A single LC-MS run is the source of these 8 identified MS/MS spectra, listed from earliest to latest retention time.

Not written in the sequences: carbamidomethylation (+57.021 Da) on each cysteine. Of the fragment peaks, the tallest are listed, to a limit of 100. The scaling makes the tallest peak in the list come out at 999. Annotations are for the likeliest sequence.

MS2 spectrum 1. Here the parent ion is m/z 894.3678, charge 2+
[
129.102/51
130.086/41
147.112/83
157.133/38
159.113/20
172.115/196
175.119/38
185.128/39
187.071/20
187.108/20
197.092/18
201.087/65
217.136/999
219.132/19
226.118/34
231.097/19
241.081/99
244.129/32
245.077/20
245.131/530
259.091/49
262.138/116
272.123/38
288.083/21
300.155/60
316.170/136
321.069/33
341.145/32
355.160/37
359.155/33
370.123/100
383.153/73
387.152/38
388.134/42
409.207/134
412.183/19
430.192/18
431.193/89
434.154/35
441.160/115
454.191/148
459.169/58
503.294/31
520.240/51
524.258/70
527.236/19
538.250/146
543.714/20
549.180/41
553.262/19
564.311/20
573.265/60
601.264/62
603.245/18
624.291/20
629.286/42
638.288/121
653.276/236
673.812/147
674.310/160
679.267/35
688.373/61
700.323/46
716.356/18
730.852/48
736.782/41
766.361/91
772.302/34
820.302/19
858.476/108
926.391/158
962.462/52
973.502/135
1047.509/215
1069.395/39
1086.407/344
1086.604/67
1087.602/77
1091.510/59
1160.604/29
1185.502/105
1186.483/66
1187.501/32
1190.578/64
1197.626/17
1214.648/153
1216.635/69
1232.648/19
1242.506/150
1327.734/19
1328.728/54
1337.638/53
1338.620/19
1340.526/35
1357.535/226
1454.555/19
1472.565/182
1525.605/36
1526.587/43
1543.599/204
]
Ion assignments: 129.102 y1-H2O, 130.086 y1-NH3, 147.112 y1, 157.133 int. LA-CO, 185.128 int. LA, 187.071 int. AD, 217.136 a2, 244.129 y2-H2O, 245.077 int. DE, 245.131 b2, 262.138 y2, 272.123 int. N(+0.98)GV, 288.083 int. DN(+0.98)G, 300.155 int. LAD, 316.170 b3, 321.069 int. CC, 387.152 int. DN(+0.98)GV, 409.207 y3, 431.193 b4, 434.154 int. CCI, 520.240 y4-H2O, 538.250 y4, 543.714 y8²⁺, 549.180 int. CCID, 603.245 b6, 653.276 y5, 679.267 y11²⁺, 736.782 y12²⁺, 766.361 y6, 772.302 y13²⁺, 926.391 y7, 1069.395 y8-NH3, 1086.407 y8, 1185.502 y9, 1242.506 y10, 1340.526 y11-NH3, 1357.535 y11, 1454.555 y12-H2O, 1472.565 y12, 1525.605 y13-H2O, 1526.587 b13, 1543.599 y13
Candidate: MLADN(+0.98)GVCCIDEFDK
Match probability: 0.99
Species: Homo sapiens
Precursor neutral mass: 1786.721 Da

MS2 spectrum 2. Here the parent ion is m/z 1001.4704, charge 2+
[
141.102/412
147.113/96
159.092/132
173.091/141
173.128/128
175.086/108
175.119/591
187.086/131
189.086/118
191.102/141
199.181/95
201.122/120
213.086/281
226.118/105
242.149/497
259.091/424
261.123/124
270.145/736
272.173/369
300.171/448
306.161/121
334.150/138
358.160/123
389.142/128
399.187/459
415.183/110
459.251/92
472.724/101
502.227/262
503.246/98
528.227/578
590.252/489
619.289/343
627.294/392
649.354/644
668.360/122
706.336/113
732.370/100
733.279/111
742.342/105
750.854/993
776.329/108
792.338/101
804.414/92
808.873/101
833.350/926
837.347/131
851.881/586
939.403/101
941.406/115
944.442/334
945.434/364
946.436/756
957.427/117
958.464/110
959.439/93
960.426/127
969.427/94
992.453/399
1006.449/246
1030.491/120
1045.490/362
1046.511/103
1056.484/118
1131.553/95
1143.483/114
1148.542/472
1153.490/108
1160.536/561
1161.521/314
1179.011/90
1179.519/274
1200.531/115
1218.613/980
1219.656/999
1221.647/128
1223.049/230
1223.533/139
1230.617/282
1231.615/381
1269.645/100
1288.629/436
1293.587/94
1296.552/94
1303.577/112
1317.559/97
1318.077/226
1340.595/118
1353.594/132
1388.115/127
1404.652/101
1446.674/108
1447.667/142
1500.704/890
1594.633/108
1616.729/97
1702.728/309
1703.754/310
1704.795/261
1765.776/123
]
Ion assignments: 159.092 imm. W, 175.119 y1, 272.173 a2, 300.171 b2, 389.142 int. WSD, 502.227 b4, 590.252 y5, 668.360 int. PDKDVL, 742.342 y13-NH3²⁺, 750.854 y13²⁺, 776.329 y6, 833.350 y7, 851.881 y15²⁺, 939.403 b8-H2O, 946.436 y8, 957.427 b8, 992.453 precursor-H2O²⁺, 1045.490 y9, 1056.484 b9, 1160.536 y10, 1288.629 y11, 1500.704 y13
Candidate: LWSDPDKDVLGWGENDR
Match probability: 0.99
Species: Homo sapiens
Precursor neutral mass: 2000.926 Da

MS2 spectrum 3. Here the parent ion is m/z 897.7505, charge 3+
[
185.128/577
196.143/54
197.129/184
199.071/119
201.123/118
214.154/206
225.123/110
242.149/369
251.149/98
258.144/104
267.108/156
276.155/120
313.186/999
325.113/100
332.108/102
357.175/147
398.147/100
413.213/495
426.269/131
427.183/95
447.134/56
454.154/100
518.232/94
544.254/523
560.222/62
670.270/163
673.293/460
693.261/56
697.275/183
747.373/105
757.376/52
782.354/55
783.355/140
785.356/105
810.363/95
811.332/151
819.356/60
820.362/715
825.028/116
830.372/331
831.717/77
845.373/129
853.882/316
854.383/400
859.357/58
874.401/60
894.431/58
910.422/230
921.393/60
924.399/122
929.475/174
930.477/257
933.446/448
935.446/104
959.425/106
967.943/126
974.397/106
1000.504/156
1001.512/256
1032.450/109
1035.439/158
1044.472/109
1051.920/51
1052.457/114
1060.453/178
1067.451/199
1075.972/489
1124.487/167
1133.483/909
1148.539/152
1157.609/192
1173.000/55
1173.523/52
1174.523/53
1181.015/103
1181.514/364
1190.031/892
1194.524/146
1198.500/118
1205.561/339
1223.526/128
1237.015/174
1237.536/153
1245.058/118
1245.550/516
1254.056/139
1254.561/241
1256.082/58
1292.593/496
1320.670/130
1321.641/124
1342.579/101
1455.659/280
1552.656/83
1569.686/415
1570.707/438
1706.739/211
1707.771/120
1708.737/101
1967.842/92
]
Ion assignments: 185.128 b2, 214.154 int. LQ-CO, 242.149 int. LQ, 251.149 int. LH, 258.144 y2-H2O, 267.108 int. HE, 276.155 y2, 313.186 b3, 332.108 int. DSE, 357.175 int. QLD, 398.147 int. EMH, 413.213 y3, 426.269 b4, 447.134 int. DSED, 544.254 y4, 673.293 y5, 757.376 b7, 785.356 y13²⁺, 820.362 y6, 845.373 y14-NH3²⁺, 853.882 y14²⁺, 854.383 b8-H2O, 910.422 y15²⁺, 933.446 y7, 959.425 y16-NH3²⁺, 967.943 y16²⁺, 1032.450 y17²⁺, 1044.472 y8-NH3, 1067.451 y18-NH3²⁺, 1075.972 y18²⁺, 1124.487 y19-H2O²⁺, 1133.483 y19²⁺, 1148.539 y9, 1181.015 y20-H2O²⁺, 1181.514 y20-NH3²⁺, 1190.031 y20²⁺, 1205.561 y10, 1245.058 y21-H2O²⁺, 1245.550 y21-NH3²⁺, 1254.056 y21²⁺, 1254.561 y21²⁺+i, 1292.593 y11, 1455.659 y12, 1552.656 y13-NH3, 1569.686 y13, 1706.739 y14
Candidate: ALQLDSEDLHNYSGSQLFEMHEK
Match probability: 0.99
Species: Homo sapiens
Precursor neutral mass: 2690.230 Da

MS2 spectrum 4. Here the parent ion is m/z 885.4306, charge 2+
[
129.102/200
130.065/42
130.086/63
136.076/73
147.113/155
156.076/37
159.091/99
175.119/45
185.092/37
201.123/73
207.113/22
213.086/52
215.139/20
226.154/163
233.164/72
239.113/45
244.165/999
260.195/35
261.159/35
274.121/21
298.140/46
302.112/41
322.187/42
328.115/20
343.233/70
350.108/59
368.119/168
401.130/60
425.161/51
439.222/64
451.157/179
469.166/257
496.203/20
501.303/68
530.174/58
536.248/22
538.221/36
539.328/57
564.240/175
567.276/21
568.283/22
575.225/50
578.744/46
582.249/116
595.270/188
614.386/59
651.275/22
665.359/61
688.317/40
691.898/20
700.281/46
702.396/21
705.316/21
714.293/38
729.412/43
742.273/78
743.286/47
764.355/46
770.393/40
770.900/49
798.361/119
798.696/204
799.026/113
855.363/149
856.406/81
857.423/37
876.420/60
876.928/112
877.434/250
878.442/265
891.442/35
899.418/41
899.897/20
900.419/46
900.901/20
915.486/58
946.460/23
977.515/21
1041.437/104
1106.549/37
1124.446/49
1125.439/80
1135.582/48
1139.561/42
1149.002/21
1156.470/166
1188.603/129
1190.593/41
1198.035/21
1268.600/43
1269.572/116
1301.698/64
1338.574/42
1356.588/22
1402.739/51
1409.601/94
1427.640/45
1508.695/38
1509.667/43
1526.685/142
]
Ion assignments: 129.102 y1-H2O, 130.086 y1-NH3, 147.113 y1, 159.091 imm. W, 201.123 int. IS, 215.139 int. TI, 226.154 y2-H2O, 239.113 int. HT, 244.165 y2, 274.121 int. IC, 302.112 int. WD, 343.233 y3, 350.108 b3-H2O, 368.119 b3, 451.157 b4-H2O, 469.166 b4, 501.303 y5, 564.240 b5-H2O, 575.225 int. CLWD, 578.744 b9²⁺, 582.249 b5, 614.386 y6, 705.316 b12-H2O²⁺, 729.412 y7, 742.273 b6, 770.393 y13²⁺, 770.900 y13²⁺+i, 855.363 b7, 876.420 precursor-H2O²⁺, 876.928 precursor-H2O²⁺+i, 915.486 y8, 1041.437 b8, 1156.470 b9, 1188.603 y10, 1301.698 y11, 1338.574 b11-H2O, 1356.588 b11, 1402.739 y12, 1409.601 b12-H2O, 1427.640 b12, 1508.695 b13-H2O, 1526.685 b13
Candidate: DDHTICLWDISAVPK
Match probability: 0.99
Species: Homo sapiens
Precursor neutral mass: 1768.847 Da

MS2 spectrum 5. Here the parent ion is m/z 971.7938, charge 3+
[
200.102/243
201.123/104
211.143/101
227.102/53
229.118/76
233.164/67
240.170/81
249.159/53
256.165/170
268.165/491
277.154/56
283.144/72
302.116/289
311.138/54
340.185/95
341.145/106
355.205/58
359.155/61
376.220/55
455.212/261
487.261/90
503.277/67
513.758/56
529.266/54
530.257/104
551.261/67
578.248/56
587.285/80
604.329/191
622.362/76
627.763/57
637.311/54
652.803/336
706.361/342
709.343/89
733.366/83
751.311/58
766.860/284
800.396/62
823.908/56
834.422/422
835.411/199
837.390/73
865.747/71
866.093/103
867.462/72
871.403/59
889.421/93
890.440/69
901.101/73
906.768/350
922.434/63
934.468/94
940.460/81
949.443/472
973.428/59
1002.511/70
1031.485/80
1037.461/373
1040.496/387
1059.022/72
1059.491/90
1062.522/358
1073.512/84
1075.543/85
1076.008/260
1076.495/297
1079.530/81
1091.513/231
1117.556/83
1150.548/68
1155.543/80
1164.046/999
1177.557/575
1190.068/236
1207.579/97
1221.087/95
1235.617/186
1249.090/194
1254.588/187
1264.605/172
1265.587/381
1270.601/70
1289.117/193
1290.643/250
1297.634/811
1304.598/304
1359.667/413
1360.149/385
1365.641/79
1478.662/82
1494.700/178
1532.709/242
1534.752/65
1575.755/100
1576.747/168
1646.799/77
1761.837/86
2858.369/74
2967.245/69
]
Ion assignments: 268.165 int. PGL, 302.116 b3-H2O, 341.145 int. TEQ-H2O, 359.155 int. TEQ, 503.277 y4, 587.285 b6, 604.329 y5, 637.311 y11-NH3²⁺, 733.366 y6, 834.422 y7, 949.443 y8, 1031.485 b18-H2O²⁺, 1040.496 b18²⁺, 1062.522 y9, 1155.543 b20²⁺, 1164.046 y19²⁺, 1177.557 y10, 1249.090 y21²⁺, 1289.117 y22-NH3²⁺, 1290.643 y11, 1297.634 y22²⁺
Candidate: STMPGLPTRPCFYDIDLDTETEQVK
Match probability: 0.90
Species: Homo sapiens
Precursor neutral mass: 2912.360 Da

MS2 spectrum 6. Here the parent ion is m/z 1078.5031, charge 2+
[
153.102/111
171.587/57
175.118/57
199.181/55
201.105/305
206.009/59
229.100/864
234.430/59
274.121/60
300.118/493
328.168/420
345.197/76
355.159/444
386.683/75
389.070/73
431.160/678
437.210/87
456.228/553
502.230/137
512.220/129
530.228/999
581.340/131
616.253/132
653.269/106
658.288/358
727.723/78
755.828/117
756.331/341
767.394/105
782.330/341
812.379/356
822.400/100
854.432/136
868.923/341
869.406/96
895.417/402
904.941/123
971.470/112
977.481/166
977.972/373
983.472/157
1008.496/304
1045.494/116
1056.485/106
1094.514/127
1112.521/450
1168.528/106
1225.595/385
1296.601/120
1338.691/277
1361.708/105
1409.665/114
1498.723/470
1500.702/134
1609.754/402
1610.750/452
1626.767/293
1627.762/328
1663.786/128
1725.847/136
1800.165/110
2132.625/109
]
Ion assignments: 201.105 int. PM-CO, 229.100 int. PM, 274.121 int. CI, 300.118 b3, 328.168 int. PMV, 431.160 b4, 456.228 int. PMVQ, 502.230 a5, 512.220 b5-H2O, 530.228 b5, 581.340 y6, 658.288 b6, 767.394 y8, 854.432 y9, 977.481 y18²⁺, 983.472 y10, 1094.514 y11-H2O, 1112.521 y11, 1225.595 y12, 1338.691 y13, 1498.723 y14, 1609.754 y15-NH3, 1610.750 y15-NH3+i, 1626.767 y15, 1627.762 y15+i, 1725.847 y16
Candidate: SDPMVQCIIEESGEHIIAGA
Match probability: 0.99
Species: Homo sapiens
Precursor neutral mass: 2154.992 Da

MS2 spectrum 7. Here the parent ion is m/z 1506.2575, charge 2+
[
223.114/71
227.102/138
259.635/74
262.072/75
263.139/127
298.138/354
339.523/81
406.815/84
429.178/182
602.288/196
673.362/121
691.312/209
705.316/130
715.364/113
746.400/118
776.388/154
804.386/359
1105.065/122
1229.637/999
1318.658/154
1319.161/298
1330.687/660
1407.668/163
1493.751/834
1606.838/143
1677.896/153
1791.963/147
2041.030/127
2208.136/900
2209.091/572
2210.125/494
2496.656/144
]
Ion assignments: 227.102 int. PE, 263.139 b2, 298.138 int. PEA, 429.178 int. PEAM, 673.362 b6, 746.400 y7, 804.386 b7, 1229.637 y12, 1318.658 y25²⁺, 1319.161 y25²⁺+i, 1330.687 y13, 1493.751 y14, 1606.838 y15, 1677.896 y16, 2208.136 y21
Candidate: VYLPEAMPASFQAIYTPVESAGTEAQIK
Match probability: 0.90
Species: Homo sapiens
Precursor neutral mass: 3010.500 Da

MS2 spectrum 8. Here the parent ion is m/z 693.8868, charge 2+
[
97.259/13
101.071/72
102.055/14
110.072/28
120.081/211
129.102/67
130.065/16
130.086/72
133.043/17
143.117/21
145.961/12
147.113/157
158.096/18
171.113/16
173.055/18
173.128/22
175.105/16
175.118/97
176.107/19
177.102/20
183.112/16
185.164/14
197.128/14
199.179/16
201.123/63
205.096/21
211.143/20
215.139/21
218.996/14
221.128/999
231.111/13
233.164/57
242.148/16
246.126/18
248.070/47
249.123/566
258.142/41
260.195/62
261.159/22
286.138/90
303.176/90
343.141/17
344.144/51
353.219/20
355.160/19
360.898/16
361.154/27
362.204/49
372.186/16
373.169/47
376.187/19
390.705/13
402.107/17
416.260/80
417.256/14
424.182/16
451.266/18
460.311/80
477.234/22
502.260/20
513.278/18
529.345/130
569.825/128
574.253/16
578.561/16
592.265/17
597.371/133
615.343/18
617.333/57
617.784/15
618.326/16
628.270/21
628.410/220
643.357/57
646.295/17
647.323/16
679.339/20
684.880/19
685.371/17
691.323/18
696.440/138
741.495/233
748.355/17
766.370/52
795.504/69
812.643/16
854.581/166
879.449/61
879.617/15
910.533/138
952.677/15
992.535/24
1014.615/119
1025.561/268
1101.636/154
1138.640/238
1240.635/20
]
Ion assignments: 110.072 imm. H, 120.081 imm. F, 129.102 y1-H2O, 130.086 y1-NH3, 147.113 y1, 173.128 int. SL-CO, 183.112 int. SL-H2O, 201.123 int. SL, 221.128 a2, 231.111 b2-H2O, 233.164 int. FL-CO, 249.123 b2, 260.195 y2, 261.159 int. FL, 344.144 int. LDD, 362.204 b3, 376.187 int. FLD, 451.266 int. HSLL, 460.311 y4, 477.234 b4, 513.278 y9²⁺, 569.825 y10²⁺, 574.253 b5-H2O, 592.265 b5, 597.371 y5, 643.357 y11²⁺, 684.880 precursor-H2O²⁺, 685.371 precursor-NH3²⁺, 691.323 b6, 696.440 y6, 795.504 y7, 910.533 y8, 1025.561 y9, 1138.640 y10, 1240.635 b11
Candidate: TFLDDVVHSLLK
Match probability: 0.99
Species: Homo sapiens
Precursor neutral mass: 1385.759 Da

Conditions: Source organism: Homo sapiens. The sample: strain: K562; treatment: none (nuclear proteome); extract: nuclear extract, FASP digest; method: label-free, SAX fractionation; fraction: SAX pH 3. The experiment used HCD for fragmentation.